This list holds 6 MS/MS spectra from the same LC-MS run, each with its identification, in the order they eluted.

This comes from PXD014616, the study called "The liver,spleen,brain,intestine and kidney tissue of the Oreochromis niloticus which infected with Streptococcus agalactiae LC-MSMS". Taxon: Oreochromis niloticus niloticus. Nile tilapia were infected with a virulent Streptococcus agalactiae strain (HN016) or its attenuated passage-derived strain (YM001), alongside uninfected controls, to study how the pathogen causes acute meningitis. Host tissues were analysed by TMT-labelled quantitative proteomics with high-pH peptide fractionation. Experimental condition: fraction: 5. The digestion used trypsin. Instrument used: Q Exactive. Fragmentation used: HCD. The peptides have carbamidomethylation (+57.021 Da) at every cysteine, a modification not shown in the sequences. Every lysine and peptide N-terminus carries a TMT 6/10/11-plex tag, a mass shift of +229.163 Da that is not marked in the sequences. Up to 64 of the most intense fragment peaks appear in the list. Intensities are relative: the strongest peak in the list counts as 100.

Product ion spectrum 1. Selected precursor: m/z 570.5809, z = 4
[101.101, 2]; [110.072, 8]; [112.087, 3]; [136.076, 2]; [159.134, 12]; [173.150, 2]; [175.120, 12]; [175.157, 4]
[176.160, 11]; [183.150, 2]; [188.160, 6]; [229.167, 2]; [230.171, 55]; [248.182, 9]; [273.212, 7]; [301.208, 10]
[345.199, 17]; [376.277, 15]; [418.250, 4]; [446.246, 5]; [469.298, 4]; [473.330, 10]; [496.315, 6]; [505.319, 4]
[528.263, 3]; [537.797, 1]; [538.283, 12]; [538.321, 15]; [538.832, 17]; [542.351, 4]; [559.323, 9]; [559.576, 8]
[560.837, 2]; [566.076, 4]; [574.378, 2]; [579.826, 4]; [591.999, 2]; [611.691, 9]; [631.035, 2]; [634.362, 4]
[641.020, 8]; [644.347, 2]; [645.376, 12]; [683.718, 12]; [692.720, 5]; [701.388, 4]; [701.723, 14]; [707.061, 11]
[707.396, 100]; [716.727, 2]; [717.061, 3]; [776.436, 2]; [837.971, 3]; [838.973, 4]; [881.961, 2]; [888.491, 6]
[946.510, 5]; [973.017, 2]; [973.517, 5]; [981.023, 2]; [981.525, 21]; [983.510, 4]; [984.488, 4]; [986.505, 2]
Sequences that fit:
* DTPKEEEKEEK isolated at M+1, 99%
Cleavages seen: 7 of 10
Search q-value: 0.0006
Protein match: IF rod domain-containing protein (nefh, I3K7T8)
Order not shown by the fragments: P3-E6
Labelled peaks: whole tag 230.171; b1 345.199; y1 376.277; a2 418.250; b2 446.246; y4++ 496.315; y2 505.319; y5++ 560.837; precursor-NH3++++ 566.076; b6++ 579.826; b9+++ 591.999; y9+++ 611.691; y3 634.362; b7++ 644.347; y10+++ 645.376

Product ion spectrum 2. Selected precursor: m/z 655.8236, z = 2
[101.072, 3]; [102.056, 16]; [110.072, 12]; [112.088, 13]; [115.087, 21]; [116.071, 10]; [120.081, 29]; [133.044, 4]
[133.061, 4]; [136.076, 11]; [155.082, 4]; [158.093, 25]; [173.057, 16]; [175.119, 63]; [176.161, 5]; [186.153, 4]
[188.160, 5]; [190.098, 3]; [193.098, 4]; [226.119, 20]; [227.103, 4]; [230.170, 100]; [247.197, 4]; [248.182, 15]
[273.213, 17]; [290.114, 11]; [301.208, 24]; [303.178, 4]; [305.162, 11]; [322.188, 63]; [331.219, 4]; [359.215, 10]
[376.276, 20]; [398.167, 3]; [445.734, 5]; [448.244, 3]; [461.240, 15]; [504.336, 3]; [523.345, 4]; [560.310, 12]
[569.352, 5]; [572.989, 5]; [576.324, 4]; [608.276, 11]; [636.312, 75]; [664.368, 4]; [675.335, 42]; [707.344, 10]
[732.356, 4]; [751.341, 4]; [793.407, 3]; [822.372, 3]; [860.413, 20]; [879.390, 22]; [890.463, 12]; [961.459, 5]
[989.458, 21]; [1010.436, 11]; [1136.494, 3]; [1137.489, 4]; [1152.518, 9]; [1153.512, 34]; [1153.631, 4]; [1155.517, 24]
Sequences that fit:
* ACVDGQEFR, 99%
Precursor mass error: +3.0 ppm
Cleavages seen: 8 of 8
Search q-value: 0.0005
Protein match: Clathrin heavy chain (cltca, A0A669DRM3)
Order not shown by the fragments: none
Labelled peaks: imm. Q 101.072; imm. E 102.056; imm. R-NH3 112.088; imm. F 120.081; imm. C(cam) 133.044; y1-NH3 158.093; int(DG) 173.057; y1 175.119; whole tag 230.170; a1 273.213; b1 301.208; y2-NH3 305.162; y2 322.188; b2 461.240; b3 560.310; y5 636.312; b4 675.335; b5 732.356; y6 751.341; b6 860.413; a7 961.459; b7 989.458; y8 1010.436

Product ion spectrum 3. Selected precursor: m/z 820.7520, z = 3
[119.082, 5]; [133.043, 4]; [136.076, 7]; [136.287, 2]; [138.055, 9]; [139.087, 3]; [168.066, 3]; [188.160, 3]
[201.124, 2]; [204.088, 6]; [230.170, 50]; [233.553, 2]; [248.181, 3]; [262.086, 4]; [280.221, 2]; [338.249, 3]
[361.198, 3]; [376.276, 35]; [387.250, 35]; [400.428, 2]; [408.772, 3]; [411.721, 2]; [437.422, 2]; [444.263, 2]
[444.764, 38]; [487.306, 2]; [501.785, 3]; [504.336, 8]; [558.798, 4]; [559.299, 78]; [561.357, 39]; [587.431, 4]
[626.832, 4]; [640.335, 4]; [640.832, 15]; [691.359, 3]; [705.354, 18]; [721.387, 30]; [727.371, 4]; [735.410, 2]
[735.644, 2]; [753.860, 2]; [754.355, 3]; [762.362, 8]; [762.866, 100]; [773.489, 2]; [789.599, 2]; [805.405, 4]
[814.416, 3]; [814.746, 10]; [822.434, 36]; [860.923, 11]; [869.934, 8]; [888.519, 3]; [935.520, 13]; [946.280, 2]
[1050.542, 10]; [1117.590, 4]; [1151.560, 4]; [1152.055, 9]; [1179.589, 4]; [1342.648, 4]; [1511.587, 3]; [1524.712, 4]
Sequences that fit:
* KADDNDYEDLTCGQK isolated at M+1, 99%
Cleavages seen: 13 of 14
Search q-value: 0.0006
Protein match: Hematopoietic cell-specific Lyn substrate 1 (HCLS1, I3ITS4)
Order not shown by the fragments: A2-D3
Labelled peaks: imm. C(cam) 133.043; imm. Y 136.076; whole tag 230.170; int(TC) 262.086; y4++ 361.198; y1 376.276; b3++ 387.250; y5++ 411.721; b4++ 444.764; y2-NH3 487.306; b5++ 501.785; y2 504.336; b6++ 559.299; y3 561.357; b1 587.431; b7++ 640.832; b8++ 705.354; y4 721.387; b9-H2O++ 753.860; b9-NH3++ 754.355; b9++ 762.866; b3 773.489; y5-NH3 805.405; precursor-H2O+++ 814.416; precursor-NH3+++ 814.746; y5 822.434; b11-H2O++ 860.923; b11++ 869.934; b4 888.519; y6 935.520; y7 1050.542; b6 1117.590; y8 1179.589; y9 1342.648; b9 1524.712

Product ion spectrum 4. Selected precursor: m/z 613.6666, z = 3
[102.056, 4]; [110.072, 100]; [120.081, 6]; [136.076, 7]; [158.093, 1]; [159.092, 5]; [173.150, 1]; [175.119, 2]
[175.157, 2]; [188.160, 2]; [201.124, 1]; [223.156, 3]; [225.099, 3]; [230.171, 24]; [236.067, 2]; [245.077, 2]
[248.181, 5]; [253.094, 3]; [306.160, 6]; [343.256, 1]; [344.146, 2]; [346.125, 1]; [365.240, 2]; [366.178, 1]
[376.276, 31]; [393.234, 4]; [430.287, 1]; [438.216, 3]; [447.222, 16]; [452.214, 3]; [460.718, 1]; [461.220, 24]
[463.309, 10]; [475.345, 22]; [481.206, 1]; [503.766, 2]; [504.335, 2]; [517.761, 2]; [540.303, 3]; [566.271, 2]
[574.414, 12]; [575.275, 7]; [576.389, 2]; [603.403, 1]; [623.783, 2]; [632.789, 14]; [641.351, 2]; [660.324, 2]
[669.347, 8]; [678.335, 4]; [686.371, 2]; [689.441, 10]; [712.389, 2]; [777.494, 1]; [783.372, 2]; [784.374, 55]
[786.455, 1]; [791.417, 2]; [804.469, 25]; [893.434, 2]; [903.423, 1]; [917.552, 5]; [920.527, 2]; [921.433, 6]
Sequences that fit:
* YFEDHIDDVVK isolated at M+1, 99%
Cleavages seen: 10 of 10
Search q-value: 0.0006
Protein match: IQ motif containing GTPase activating protein 1 (IQGAP1, A0A669CAF0)
Order not shown by the fragments: none
Labelled peaks: imm. E 102.056; imm. H 110.072; imm. F 120.081; imm. Y 136.076; int(DH-CO) 225.099; whole tag 230.171; int(ED) 245.077; int(DH) 253.094; int(IDD) 344.146; a1 365.240; int(DHI) 366.178; y1 376.276; b1 393.234; b5-H2O++ 452.214; b5++ 461.220; y2 475.345; int(DHID) 481.206; b6++ 517.761; b2 540.303; b7-H2O++ 566.271; y3 574.414; b7++ 575.275; b8-H2O++ 623.783; b8++ 632.789; a3 641.351; b3 669.347; y4 689.441; b4 784.374; y5-H2O 786.455; y5 804.469; a5 893.434; b5-H2O 903.423; y6 917.552; b5 921.433

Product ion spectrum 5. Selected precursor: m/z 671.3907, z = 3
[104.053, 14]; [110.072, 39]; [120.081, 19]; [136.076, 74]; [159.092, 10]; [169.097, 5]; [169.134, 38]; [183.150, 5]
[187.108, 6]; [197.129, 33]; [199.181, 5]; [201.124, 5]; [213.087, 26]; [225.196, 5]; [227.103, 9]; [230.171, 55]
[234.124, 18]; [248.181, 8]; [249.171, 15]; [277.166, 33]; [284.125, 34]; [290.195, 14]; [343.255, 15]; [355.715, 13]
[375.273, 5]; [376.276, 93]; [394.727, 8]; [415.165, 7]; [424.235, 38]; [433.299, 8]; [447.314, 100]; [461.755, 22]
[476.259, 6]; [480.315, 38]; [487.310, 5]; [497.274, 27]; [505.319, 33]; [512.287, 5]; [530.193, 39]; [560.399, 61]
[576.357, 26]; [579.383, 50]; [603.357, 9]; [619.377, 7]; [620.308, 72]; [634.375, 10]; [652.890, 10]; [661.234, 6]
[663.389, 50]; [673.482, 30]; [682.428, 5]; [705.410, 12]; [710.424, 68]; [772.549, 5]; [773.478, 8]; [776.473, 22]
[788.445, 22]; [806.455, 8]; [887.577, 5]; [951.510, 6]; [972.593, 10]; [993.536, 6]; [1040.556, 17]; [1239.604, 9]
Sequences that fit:
* IHVMPDAMDVLLAK isolated at M+1, 99%
Cleavages seen: 12 of 13
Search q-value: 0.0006
Protein match: Nebulin (NEB, I3KK23)
Order not shown by the fragments: P5-D6
Labelled peaks: imm. M 104.053; imm. H 110.072; int(PD) 213.087; whole tag 230.171; int(PDA) 284.125; b3++ 290.195; b1 343.255; b4++ 355.715; y1 376.276; int(MPDA) 415.165; y2 447.314; b6++ 461.755; b2 480.315; b7++ 497.274; int(PDAMD) 530.193; y3 560.399; b3 579.383; b9++ 620.308; y4 673.482; a4 682.428; b4 710.424; y5 772.549; y6 887.577; b7 993.536; b9 1239.604

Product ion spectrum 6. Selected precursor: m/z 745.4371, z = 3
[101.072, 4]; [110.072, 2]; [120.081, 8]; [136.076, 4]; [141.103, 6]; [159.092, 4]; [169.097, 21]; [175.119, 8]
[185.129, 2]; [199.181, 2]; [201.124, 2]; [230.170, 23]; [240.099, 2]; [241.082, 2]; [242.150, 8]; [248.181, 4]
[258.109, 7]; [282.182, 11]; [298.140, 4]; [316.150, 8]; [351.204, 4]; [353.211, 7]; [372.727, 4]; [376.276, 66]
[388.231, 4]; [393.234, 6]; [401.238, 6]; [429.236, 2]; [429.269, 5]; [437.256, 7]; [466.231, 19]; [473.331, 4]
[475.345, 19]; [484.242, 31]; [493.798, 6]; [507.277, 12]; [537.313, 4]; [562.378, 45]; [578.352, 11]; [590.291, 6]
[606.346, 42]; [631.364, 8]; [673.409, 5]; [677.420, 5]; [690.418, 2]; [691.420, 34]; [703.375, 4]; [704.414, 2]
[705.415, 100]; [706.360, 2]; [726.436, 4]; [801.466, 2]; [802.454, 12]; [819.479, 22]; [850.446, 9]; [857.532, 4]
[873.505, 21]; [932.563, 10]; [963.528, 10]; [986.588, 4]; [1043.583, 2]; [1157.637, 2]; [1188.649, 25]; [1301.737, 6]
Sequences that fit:
* YNVVPALSDILQESVK isolated at M+1, 99%
Cleavages seen: 13 of 15
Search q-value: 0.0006
Protein match: V-type proton ATPase subunit H (ATP6V1H, A0A669AXF1)
Order not shown by the fragments: P5-A6, S8-D9
Labelled peaks: imm. Q 101.072; imm. Y 136.076; int(PA-CO) 141.103; int(PA) 169.097; int(AL) 185.129; int(LS) 201.124; whole tag 230.170; int(QE-H2O) 240.099; int(LQ) 242.150; int(QE) 258.109; int(PAL) 282.182; int(LSD-H2O) 298.140; int(LSD) 316.150; y1 376.276; b1 393.234; y5-H2O++ 401.238; int(LSDI) 429.236; y2 475.345; int(PALSD) 484.242; b2 507.277; y3 562.378; a3 578.352; b3 606.346; y4-H2O 673.409; a4 677.420; y4 691.420; b4 705.415; y5-H2O 801.466; y5 819.479; b6 873.505; y6 932.563; b7 986.588; b9 1188.649; b10 1301.737